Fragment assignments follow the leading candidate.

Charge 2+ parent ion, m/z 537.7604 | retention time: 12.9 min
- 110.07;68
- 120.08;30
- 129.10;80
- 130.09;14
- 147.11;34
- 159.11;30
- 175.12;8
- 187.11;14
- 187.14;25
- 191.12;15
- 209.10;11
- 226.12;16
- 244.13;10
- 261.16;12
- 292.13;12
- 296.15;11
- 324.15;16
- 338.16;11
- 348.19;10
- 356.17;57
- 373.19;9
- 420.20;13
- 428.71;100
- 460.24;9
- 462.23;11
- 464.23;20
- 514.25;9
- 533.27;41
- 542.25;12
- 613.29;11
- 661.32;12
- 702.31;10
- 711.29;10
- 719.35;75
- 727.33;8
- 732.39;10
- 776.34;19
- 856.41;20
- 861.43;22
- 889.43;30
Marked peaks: 110.07 is imm. H, 120.08 is imm. F, 129.10 is y1-18, 130.09 is y1-17, 147.11 is y1, 191.12 is a2, 209.10 is int(AH), 244.13 is y2-17, 261.16 is y2, 296.15 is int(HW-28), 324.15 is int(HW), 338.16 is b3-18, 348.19 is y3, 356.17 is b3, 420.20 is y7-17^2, 428.71 is y7^2, 462.23 is y4, 464.23 is y8^2, 533.27 is y5, 542.25 is b4, 613.29 is b5, 719.35 is y6, 727.33 is b6, 856.41 is y7
Top hit: FAHWANSNK (firm)
Formula: C49H67N15O13
Monoisotopic mass: 1073.5043 Da
Precursor error: +1.8 ppm
Bonds covered: 8 of 8
Protein: Peptidase M14 carboxypeptidase A (Celly_0132, F0RG07)
Position in protein: 180-188
Organism: Cellulophaga lytica
Measured neutral mass: 1073.506 Da

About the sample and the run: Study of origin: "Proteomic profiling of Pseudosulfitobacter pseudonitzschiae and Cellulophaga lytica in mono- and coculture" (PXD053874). Species listed for the study: Cellulophaga lytica and Pseudosulfitobacter pseudonitzschiae. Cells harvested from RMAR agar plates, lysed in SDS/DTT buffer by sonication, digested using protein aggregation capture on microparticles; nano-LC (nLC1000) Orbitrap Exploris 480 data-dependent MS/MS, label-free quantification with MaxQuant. Conditions of this sample: material: cells from agar colonies; medium: RMAR agar (1.2% agar). Proteolysis was carried out with trypsin. Instrument: Orbitrap Exploris 480; fragmentation: HCD.